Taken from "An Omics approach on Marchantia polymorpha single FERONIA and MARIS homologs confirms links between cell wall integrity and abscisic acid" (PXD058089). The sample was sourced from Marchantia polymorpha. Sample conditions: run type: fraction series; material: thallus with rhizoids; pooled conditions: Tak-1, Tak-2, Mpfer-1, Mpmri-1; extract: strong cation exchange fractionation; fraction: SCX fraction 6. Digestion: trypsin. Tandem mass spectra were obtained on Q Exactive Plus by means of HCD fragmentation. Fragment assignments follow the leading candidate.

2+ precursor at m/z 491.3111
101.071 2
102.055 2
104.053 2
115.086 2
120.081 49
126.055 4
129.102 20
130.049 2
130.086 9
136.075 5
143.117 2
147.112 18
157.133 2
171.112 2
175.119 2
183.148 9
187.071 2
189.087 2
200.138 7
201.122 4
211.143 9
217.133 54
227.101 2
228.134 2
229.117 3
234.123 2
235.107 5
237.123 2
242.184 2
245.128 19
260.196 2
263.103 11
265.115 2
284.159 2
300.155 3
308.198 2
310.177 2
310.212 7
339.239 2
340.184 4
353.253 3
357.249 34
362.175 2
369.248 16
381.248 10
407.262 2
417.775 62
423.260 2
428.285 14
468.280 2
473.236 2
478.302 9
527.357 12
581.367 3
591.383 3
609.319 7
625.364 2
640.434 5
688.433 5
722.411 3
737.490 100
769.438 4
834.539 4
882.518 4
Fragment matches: immonium F = 120.081, y1-H2O = 129.102, y1-NH3 = 130.086, int(VA-CO) = 143.117, y1 = 147.112, int(VA) = 171.112, int(PI-CO) = 183.148, int(PI) = 211.143, a2 = 217.133, y2-H2O = 242.184, b2 = 245.128, y2 = 260.196, int(PPI) = 308.198, int(PIV) = 310.212, y3-H2O = 339.239, y3 = 357.249, y7++ = 369.248, int(PIVA) = 381.248, int(PPIV) = 407.262, y8++ = 417.775, y4 = 428.285, int(PPIVA) = 478.302, y5 = 527.357, int(PIVAPI) = 591.383, b6 = 625.364, y6 = 640.434, y7 = 737.490, y8 = 834.539
Leading candidate: FPPIVAPIK
Confidence: 99%
Not ruled out: -
PTMs: none
Theoretical neutral mass: 980.6059 Da
Precursor mass error: +1.8 ppm
Matched intensity: 81%
Protein match: glycine--tRNA ligase (AXG93_2852s1130, A0A176WKK4)
Organism: Marchantia polymorpha
Measured neutral mass: 980.608 Da